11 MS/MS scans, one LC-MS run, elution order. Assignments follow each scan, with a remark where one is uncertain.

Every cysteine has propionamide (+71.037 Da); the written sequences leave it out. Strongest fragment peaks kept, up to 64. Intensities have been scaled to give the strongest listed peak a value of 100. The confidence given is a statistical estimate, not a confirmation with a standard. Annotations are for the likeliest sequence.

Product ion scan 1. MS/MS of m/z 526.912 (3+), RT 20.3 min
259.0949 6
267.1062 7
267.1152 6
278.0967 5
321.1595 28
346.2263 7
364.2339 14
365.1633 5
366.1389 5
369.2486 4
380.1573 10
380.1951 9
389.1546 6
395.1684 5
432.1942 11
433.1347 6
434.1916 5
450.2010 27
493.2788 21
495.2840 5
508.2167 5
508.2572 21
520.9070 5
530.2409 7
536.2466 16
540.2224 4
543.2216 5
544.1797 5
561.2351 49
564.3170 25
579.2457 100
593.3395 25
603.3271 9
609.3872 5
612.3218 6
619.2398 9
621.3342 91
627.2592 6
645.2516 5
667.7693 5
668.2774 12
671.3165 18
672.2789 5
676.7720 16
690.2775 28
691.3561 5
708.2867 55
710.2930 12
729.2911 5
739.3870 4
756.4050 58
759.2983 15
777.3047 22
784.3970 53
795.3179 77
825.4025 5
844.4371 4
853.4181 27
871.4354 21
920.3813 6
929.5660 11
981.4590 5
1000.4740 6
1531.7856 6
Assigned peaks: {"321.1595": "y2 +CK", "450.2010": "y3 +E", "579.2457": "y4 +E", "708.2867": "y5 +E", "795.3179": "y6 +S", "676.7720": "y11++", "364.2339": "b3 +IIH", "493.2788": "b4 +E", "564.3170": "b5 +A", "621.3342": "b6 +G", "784.3970": "b7 +Y", "871.4354": "b8 +S", "1000.4740": "b9 +E", "432.1942": "y3-H2O", "561.2351": "y4-H2O", "690.2775": "y5-H2O", "777.3047": "y6-H2O", "389.1546": "y6-H2O++", "667.7693": "y11-H2O++", "346.2263": "b3-H2O", "603.3271": "b6-H2O", "853.4181": "b8-H2O", "593.3395": "a6", "756.4050": "a7", "520.9070": "p-H2O+++", "259.0949": "internal EE", "267.1062": "internal HE", "380.1951": "internal IHE", "395.1684": "internal HEAG"}
Candidate: IIHEAGYSEEECK (prob. 99%)
Modifications: only the fixed ones
Protein: Guanine nucleotide-binding protein G(i) subunit alpha-1 (GNAI1, P63096)
Residues: 55-67
Neutral mass: 1577.714 Da

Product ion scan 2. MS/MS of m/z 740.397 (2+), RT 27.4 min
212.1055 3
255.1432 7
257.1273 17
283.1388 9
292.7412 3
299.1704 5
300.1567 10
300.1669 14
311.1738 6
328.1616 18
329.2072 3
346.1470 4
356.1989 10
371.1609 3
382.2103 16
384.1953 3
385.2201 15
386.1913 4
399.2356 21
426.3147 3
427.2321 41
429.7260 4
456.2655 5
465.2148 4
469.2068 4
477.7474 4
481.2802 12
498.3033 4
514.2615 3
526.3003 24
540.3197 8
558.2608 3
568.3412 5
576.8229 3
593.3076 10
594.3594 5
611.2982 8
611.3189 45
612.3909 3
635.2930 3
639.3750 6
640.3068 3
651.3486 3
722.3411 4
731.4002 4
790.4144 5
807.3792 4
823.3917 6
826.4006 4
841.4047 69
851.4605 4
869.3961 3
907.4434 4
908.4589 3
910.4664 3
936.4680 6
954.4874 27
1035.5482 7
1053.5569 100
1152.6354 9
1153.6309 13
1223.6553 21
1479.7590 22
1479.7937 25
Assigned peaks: {"385.2201": "y3 +HTK", "514.2615": "y4 +E", "611.3189": "y5 +P", "841.4047": "y7 +TE", "954.4874": "y8 +I", "477.7474": "y8++", "1053.5569": "y9 +V", "1152.6354": "y10 +V", "576.8229": "y10++", "1223.6553": "y11 +A", "257.1273": "b4", "328.1616": "b5 +A", "427.2321": "b6 +V", "526.3003": "b7 +V", "639.3750": "b8 +I", "593.3076": "y5-H2O", "722.3411": "y6-H2O", "823.3917": "y7-H2O", "936.4680": "y8-H2O", "1035.5482": "y9-H2O", "851.4605": "b10-H2O", "300.1669": "a5", "399.2356": "a6", "498.3033": "a7", "731.4002": "p-H2O++", "299.1704": "internal GAAV"}
Candidate: AGGAAVVITEPEHTK (prob. 99%)
Modifications: none
Protein: Protein RCC2 (RCC2, Q9P258)
Residues: 78-92
Neutral mass: 1478.779 Da

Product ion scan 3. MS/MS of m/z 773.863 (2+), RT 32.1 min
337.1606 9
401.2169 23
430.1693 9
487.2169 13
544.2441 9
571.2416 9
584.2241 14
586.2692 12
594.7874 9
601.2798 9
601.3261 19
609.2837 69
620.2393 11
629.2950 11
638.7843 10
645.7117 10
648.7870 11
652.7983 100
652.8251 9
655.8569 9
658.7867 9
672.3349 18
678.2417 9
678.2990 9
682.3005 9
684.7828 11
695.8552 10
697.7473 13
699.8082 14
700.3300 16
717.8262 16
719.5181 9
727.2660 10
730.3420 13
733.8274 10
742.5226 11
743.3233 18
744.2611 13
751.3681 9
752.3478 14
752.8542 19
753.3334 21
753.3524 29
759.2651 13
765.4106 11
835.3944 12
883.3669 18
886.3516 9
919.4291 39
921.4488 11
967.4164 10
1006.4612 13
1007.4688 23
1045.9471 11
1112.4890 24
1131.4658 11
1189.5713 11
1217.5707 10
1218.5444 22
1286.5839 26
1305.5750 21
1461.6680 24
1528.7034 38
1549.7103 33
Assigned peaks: {"401.2169": "y3 +PER", "601.3261": "y5 +SL", "919.4291": "y8 +GSC", "1006.4612": "y9 +S", "1217.5707": "y11 +PN", "609.2837": "y11++", "652.7983": "y12++ +S", "1286.5839": "y12-H2O"}
Candidate: LESPNSGSCSLPER (prob. 90%)
Modifications: only the fixed ones
Protein: Tectonin beta-propeller repeat-containing protein 2 (TECPR2, O15040)
Residues: 274-287
Neutral mass: 1545.711 Da

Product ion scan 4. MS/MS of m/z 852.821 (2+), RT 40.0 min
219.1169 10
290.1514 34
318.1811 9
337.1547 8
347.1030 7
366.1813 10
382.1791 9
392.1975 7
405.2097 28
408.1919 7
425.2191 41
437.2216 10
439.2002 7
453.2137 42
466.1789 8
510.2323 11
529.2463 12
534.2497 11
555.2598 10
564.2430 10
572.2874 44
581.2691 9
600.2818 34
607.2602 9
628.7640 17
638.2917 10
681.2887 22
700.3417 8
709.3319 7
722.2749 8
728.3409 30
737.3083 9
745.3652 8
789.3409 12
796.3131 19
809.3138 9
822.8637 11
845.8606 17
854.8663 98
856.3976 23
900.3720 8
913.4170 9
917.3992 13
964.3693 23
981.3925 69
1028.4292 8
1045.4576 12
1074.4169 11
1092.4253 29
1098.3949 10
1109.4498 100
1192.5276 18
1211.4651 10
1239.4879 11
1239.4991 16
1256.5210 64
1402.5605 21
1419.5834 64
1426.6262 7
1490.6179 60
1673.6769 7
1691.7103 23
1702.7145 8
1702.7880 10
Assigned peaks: {"809.3138": "y7", "1211.4651": "y10 +LDC", "347.1030": "b3 +CDG", "607.2602": "b5 +FL", "722.2749": "b6 +D", "1098.3949": "b9 +CSD"}
Candidate: CDGFLDCSDESDEK (prob. 90%)
Modifications: only the fixed ones
Protein: Sortilin-related receptor (SORL1, Q92673)
Residues: 1534-1547
Neutral mass: 1703.627 Da

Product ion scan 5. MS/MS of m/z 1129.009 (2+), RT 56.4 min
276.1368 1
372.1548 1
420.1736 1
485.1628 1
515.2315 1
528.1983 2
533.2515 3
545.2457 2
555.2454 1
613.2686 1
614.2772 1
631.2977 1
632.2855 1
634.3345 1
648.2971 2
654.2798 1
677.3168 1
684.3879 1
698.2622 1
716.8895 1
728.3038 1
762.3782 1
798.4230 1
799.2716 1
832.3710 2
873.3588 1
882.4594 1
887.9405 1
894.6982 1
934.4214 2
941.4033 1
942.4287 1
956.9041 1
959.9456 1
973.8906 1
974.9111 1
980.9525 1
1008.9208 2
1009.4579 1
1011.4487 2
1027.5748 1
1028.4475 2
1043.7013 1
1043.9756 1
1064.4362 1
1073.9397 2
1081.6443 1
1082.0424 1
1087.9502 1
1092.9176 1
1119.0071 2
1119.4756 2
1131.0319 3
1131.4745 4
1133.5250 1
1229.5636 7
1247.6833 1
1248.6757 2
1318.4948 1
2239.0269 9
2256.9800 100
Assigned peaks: {"533.2515": "y4", "832.3710": "y7 +ANN", "1229.5636": "y11", "941.4033": "b8", "1028.4475": "b9 +S", "515.2315": "y4-H2O", "613.2686": "b6-H2O"}
Candidate: ATQWGSFYSPAQTANNPCSR (prob. 60%)
Neutral mass: 2256.003 Da

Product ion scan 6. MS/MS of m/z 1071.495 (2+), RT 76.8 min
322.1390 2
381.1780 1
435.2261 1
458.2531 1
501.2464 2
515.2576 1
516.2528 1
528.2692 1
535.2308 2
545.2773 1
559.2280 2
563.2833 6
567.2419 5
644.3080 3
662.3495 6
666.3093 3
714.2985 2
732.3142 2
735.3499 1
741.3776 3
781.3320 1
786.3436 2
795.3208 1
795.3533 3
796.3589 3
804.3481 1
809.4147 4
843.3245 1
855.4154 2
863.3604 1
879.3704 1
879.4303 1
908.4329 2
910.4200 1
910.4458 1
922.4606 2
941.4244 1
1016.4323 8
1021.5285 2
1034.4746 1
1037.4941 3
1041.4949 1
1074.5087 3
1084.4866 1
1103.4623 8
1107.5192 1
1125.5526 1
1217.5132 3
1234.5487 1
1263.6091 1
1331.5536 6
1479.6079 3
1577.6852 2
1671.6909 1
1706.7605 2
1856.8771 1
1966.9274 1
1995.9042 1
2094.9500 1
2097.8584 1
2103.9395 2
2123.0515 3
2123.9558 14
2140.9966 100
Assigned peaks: {"381.1780": "y3 +SM[Oxidation]K", "567.2419": "y5 +GE", "666.3093": "y6 +V", "795.3533": "y7 +E", "908.4329": "y8 +I", "1021.5285": "y9 +L", "1263.6091": "y12 +GNA", "732.3142": "b7", "879.3704": "b8 +F", "1234.5487": "b12", "1995.9042": "b19", "941.4244": "y18-H2O++", "714.2985": "b7-H2O", "1103.4623": "b11-H2O", "1217.5132": "b12-NH3"}
Candidate: ELGEDSTFGNALIEVGESM[Oxidation]K (prob. 90%)
Modifications: oxidation on M19
Protein: Endophilin-A3 (SH3GL3, Q99963)
Residues: 103-122
Neutral mass: 2140.975 Da

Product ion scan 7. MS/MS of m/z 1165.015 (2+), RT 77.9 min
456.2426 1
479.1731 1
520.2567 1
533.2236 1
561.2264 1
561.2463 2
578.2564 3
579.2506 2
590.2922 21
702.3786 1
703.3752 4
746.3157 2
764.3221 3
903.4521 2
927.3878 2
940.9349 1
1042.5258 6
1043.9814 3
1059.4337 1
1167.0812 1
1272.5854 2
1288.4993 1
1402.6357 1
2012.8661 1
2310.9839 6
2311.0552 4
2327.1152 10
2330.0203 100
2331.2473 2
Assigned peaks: {"590.2922": "y6", "703.3752": "y7 +L", "1042.5258": "y10 +PQN", "1402.6357": "y13 +MDN", "479.1731": "b4", "578.2564": "b5 +V", "764.3221": "b6 +W", "927.3878": "b7 +Y", "746.3157": "b6-H2O", "520.2567": "internal SFVW"}
Candidate: EDSFVWYMDNPQNLPSGSSR (prob. 90%)
Modifications: none
Protein: Pleckstrin homology domain-containing family A member 1 (PLEKHA1, Q9HB21)
Residues: 36-55
Neutral mass: 2328.015 Da

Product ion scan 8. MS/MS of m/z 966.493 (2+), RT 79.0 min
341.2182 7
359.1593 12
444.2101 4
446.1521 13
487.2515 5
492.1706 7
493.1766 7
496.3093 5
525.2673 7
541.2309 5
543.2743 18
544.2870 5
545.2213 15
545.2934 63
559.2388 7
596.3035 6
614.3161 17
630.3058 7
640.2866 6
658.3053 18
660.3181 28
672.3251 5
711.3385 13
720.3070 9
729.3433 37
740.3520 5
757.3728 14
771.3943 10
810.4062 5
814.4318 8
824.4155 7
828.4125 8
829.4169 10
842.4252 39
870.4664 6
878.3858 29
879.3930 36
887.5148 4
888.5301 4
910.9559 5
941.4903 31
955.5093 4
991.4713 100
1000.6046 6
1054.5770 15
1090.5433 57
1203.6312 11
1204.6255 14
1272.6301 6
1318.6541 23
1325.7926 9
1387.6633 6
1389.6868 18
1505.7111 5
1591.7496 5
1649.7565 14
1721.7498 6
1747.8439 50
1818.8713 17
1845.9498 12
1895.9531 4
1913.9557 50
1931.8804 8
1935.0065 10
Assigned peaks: {"842.4252": "y7", "1387.6633": "y12", "1591.7496": "y14 +GF", "1747.8439": "y16 +VG", "1818.8713": "y17 +A", "341.2182": "b4", "1090.5433": "b11", "824.4155": "y7-H2O"}
Candidate: IAVGGFRAGSCGRSFGYR (prob. 90%)
Modifications: only the fixed ones
Protein: Keratin, type II cuticular Hb5 (KRT85, P78386)
Residues: 66-83
Neutral mass: 1930.971 Da

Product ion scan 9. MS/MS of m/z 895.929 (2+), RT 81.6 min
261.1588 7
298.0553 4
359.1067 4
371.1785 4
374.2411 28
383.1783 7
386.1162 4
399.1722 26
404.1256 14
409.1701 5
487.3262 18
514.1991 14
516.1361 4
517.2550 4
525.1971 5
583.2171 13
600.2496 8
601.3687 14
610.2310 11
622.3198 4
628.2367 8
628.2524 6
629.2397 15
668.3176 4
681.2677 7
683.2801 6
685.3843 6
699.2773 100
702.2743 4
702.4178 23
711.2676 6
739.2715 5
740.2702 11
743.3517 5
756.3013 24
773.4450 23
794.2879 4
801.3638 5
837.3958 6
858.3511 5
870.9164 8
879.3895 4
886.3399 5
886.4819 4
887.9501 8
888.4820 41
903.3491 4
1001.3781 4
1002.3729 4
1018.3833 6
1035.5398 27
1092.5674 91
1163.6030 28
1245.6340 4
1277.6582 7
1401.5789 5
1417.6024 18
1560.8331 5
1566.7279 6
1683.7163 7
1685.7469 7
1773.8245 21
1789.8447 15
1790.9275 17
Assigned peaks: {"261.1588": "y2 +NK", "374.2411": "y3 +L", "487.3262": "y4 +I", "601.3687": "y5 +N", "702.4178": "y6 +T", "773.4450": "y7 +A", "888.4820": "y8 +D", "1035.5398": "y9 +F", "1092.5674": "y10 +G", "1163.6030": "y11 +A", "1277.6582": "y12 +N", "1566.7279": "y14 +CD", "399.1722": "b3 +[Gln->pyro-Glu]-QLC", "514.1991": "b4 +D", "628.2367": "b5 +N", "699.2773": "b6 +A", "756.3013": "b7 +G", "903.3491": "b8 +F", "1018.3833": "b9 +D", "1417.6024": "b13", "685.3843": "y6-NH3", "610.2310": "b5-H2O", "681.2677": "b6-H2O", "739.2715": "b7-NH3", "886.3399": "b8-NH3", "1001.3781": "b9-NH3", "371.1785": "a3", "600.2496": "a5", "404.1256": "internal CDN", "1002.3729": "b9-NH3 iso1"}
Candidate: [Gln->pyro-Glu]-QLCDNAGFDATNILNK (prob. 99%)
Modifications: cyclisation to pyroglutamate on the N-terminus
Protein: T-complex protein 1 subunit eta (CCT7, Q99832)
Residues: 448-463
Neutral mass: 1789.843 Da

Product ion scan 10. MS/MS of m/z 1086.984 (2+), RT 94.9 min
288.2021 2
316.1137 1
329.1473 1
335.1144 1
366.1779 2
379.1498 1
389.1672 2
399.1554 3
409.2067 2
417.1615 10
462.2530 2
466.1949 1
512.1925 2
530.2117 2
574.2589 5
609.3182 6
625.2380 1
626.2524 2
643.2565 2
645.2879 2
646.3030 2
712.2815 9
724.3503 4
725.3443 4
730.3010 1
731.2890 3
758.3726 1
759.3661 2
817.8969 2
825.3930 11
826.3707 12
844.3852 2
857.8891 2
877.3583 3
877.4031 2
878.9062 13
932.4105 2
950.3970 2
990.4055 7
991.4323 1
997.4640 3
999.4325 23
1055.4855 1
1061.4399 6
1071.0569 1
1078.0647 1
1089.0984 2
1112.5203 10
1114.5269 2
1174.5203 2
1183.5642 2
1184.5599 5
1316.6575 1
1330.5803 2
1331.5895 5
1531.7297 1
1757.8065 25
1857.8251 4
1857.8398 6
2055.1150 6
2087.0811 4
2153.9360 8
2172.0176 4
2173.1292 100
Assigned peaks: {"288.2021": "y2 +LR", "462.2530": "y3 +C", "609.3182": "y4 +F", "724.3503": "y5 +D", "825.3930": "y6 +T", "999.4325": "y7 +C", "1112.5203": "y8 +L", "1183.5642": "y9 +A", "1330.5803": "y10 +M[Oxidation]", "878.9062": "y14++", "1857.8398": "y15 +T", "316.1137": "b3 +[Acetyl]-ASD", "417.1615": "b4 +T", "643.2565": "b6 +PE", "730.3010": "b7 +S", "990.4055": "b9 +LM[Oxidation]", "1061.4399": "b10 +A", "1174.5203": "b11 +L", "399.1554": "b4-H2O", "625.2380": "b6-H2O", "712.2815": "b7-H2O", "389.1672": "a4", "645.2879": "internal PESLM[Oxidation]A"}
Candidate: [Acetyl]-ASDTPESLM[Oxidation]ALCTDFCLR (prob. 99%)
Modifications: acetylation on the N-terminus and oxidation on M9
Protein: Protein zer-1 homolog (ZER1, Q7Z7L7)
Residues: 2-19
Neutral mass: 2171.953 Da

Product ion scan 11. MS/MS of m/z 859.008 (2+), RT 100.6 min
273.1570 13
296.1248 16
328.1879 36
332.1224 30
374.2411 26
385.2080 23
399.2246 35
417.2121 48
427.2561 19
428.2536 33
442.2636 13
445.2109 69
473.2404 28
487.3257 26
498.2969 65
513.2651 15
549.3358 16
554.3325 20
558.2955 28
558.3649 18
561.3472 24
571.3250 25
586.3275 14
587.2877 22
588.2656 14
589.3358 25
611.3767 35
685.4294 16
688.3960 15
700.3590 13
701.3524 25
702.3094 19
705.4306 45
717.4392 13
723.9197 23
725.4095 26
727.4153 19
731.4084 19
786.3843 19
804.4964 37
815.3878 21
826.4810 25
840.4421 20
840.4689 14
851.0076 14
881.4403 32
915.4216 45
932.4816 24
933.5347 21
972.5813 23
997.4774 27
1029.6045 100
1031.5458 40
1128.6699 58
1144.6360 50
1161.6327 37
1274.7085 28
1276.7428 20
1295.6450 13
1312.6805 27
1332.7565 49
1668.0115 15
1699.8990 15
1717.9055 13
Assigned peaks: {"549.3358": "y5", "972.5813": "y10", "1029.6045": "y11 +G", "1128.6699": "y12 +V", "1332.7565": "y14 +GF", "442.2636": "b5", "589.3358": "b6 +F", "688.3960": "b7 +V", "571.3250": "b6-H2O", "727.4153": "b8-H2O"}
Candidate: TGLLGFVGPGGLVFVVGK (prob. 90%)
Modifications: none
Protein: Disco-interacting protein 2 homolog C (DIP2C, Q9Y2E4)
Residues: 775-792
Neutral mass: 1716.001 Da

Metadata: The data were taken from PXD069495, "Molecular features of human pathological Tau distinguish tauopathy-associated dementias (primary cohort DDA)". Sample organism: Homo sapiens. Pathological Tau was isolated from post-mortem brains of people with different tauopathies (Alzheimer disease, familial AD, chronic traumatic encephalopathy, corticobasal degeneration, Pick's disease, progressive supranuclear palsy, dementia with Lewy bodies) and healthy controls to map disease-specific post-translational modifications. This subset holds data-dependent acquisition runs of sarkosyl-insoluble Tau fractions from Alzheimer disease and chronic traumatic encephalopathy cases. Experimental condition: material: cerebral cortex; clinical group: chronic traumatic encephalopathy; extract: sarkosyl-insoluble fraction. Digestion of the proteins employed trypsin. MS instrument: timsTOF Pro.